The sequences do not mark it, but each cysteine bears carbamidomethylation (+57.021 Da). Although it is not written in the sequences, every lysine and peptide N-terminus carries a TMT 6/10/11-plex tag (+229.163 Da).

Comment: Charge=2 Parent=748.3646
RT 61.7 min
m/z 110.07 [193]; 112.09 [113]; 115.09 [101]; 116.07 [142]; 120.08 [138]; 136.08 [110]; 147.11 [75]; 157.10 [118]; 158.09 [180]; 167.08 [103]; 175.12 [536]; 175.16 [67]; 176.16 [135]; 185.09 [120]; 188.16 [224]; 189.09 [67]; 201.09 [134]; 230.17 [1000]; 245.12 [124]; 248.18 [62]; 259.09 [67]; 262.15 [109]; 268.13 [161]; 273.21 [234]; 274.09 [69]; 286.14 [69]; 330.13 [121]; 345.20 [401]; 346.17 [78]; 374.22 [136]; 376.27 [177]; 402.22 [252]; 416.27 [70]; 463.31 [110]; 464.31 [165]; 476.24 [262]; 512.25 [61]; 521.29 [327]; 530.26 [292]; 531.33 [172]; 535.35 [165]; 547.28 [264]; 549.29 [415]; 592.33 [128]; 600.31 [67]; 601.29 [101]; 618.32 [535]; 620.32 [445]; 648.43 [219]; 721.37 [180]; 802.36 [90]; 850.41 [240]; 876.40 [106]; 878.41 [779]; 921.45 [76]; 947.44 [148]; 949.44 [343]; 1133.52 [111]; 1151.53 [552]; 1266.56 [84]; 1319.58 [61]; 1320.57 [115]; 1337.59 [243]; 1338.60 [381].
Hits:
  DGFAEEAPSTSR (confidence 99%)
Modified residues: only the fixed ones; Monoisotopic mass: 1494.7153 Da; Precursor mass error: -0.5 ppm; Cleavages seen: 9 of 11; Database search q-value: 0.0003; Protein match: Non-structural maintenance of chromosomes element 3 homolog (NSMCE3, Q96MG7); Species: Homo sapiens; Observed mass: 1494.715 Da
Assignments: 112.09 = R-NH3 immonium; 120.08 = F immonium; 157.10 = int. PS-CO; 158.09 = y_1-NH3; 167.08 = int. PS-H2O; 175.12 = y_1; 185.09 = int. PS; 189.09 = int. ST; 201.09 = int. AE; 230.17 = intact tag; 245.12 = y_2-NH3; 259.09 = int. EE; 262.15 = y_2; 268.13 = int. PST-H2O; 286.14 = int. PST; 330.13 = int. AEE; 345.20 = b_1; 346.17 = y_3-NH3; 374.22 = a_2; 402.22 = b_2; 521.29 = a_3; 530.26 = y_5-NH3; 547.28 = y_5; 549.29 = b_3; 592.33 = a_4; 600.31 = y_6-H2O; 601.29 = y_6-NH3; 618.32 = y_6; 620.32 = b_4; 850.41 = a_6; 876.40 = y_8; 878.41 = b_6; 921.45 = a_7; 947.44 = y_9; 949.44 = b_7; 1133.52 = b_9; 1151.53 = y_11

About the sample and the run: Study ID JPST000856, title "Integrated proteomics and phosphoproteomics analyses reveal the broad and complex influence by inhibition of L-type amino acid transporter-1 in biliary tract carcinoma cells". The analysed material came from Homo sapiens. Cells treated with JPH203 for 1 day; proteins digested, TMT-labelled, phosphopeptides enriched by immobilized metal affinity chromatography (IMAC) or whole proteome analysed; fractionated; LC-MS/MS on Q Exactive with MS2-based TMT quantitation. Recorded for this sample: strain: KKU-100; material: biliary tract cancer cells; extract: whole proteome. Digestion was done with trypsin. Run on Q Exactive.